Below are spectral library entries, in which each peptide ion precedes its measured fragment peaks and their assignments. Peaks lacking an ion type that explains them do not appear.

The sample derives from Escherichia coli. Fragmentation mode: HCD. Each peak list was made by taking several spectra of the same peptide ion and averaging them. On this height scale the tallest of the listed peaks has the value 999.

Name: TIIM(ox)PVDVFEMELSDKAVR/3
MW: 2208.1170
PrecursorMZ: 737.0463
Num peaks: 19
175.1204 257 y1+
187.1454 602 a2+
197.1298 204 b2-H2O+
215.1406 999 b2+
312.1572 207 int(PVD)
328.2247 132 b3+
411.2250 104 int(PVDV)
473.3214 100 y4+
675.3790 135 y6+
788.4646 113 y7+
819.4247 97 y14++
867.9444 487 y15++
909.4597 105 y16-CH4SO++
917.4994 138 y8+
941.4710 106 y16++
1048.5465 192 y9+
1177.6019 161 y10+
1324.6654 194 y11+
1538.7526 126 y13+
Estimated confidence: 99%

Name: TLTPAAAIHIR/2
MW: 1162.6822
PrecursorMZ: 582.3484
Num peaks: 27
110.0713 279 imm(H)
112.0874 54 imm(R-NH3)
141.1024 188 int(PA-CO)
157.1336 137 int(AI-CO)
158.0927 87 y1-NH3+
169.0972 218 int(PA)
171.1129 150 int(TP-CO)
175.1190 543 y1+
185.1292 58 int(AI)
187.1442 999 a2+
197.1287 59 b2-H2O+
199.1075 75 int(TP)
214.1205 52 int(AAA)
215.1392 541 b2+
240.1333 103 int(PAA)
288.2027 77 y2+
311.1714 124 int(PAAA)
316.1872 48 b3+
408.2325 124 y3-NH3+
424.7588 177 y8++
538.3438 118 y4+
561.3151 114 int(PAAAIH)
609.3846 235 y5+
680.4204 423 y6+
751.4562 482 y7+
831.4857 99 y8-NH3+
848.5099 805 y8+
Estimated confidence: 99%

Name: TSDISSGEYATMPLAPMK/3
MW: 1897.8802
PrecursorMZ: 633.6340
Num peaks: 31
129.1027 173 y1-H2O+
130.0865 126 y1-NH3+
136.0758 711 imm(Y)
147.1130 280 y1+
161.0923 153 a2+
169.0976 62 int(AP)
171.0765 65 b2-H2O+
173.1287 143 int(IS-CO)
183.1130 105 int(IS-H2O)
183.1496 177 int(PL-CO)
187.0711 78 int(GE)
189.0873 109 b2+
201.1240 187 int(IS)
211.1444 214 int(PL)
278.1534 116 y2+
286.1033 149 b3-H2O+
304.1137 320 b3+
328.6938 144 y6++
350.1354 59 int(GEY)
361.1373 74 int(SSGE)
375.2062 995 y3+
389.2027 67 a4+
417.1990 48 b4+
446.2428 289 y4+
559.3296 86 y5+
656.3810 999 y6+
759.3220 68 b8-H2O+
777.3300 122 b8+
787.4213 169 y7+
888.4706 168 y8+
959.5107 70 y9+
Estimated confidence: 99%

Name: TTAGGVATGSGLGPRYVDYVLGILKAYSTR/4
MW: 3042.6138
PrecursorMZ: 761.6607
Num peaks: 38
214.1187 157 int(GGV)
227.1751 60 int(IL)
242.1864 91 int(LK)
256.1293 570 b3-H2O+
263.1406 81 int(YV)
287.1355 125 int(TAGG)
313.1511 101 b4-H2O+
331.1617 69 b4+
363.2004 157 y3+
370.1722 205 b5-H2O+
388.1825 97 b5+
419.7432 95 y7++
459.2579 175 a6+
469.2415 226 b6-H2O+
487.2535 130 b6+
504.7960 194 y9++
526.2623 249 y4+
540.2779 82 b7-H2O+
561.3385 227 y10++
597.2995 723 y5+
692.4050 130 y12++
725.3945 803 y6+
795.7716 251 y22+++
829.4522 421 y23+++
838.4794 714 y7+
853.1311 939 y24+++
886.1555 155 y25+++
905.1609 204 y26+++
924.1714 430 y27+++
947.8516 377 y28+++
951.5626 182 y8+
981.5383 97 y29+++
1008.5853 999 y9+
1036.0745 94 y18++
1121.6661 621 y10+
1193.1541 241 y22++
1243.6808 248 y23++
1279.1987 243 y24++
Estimated confidence: 99%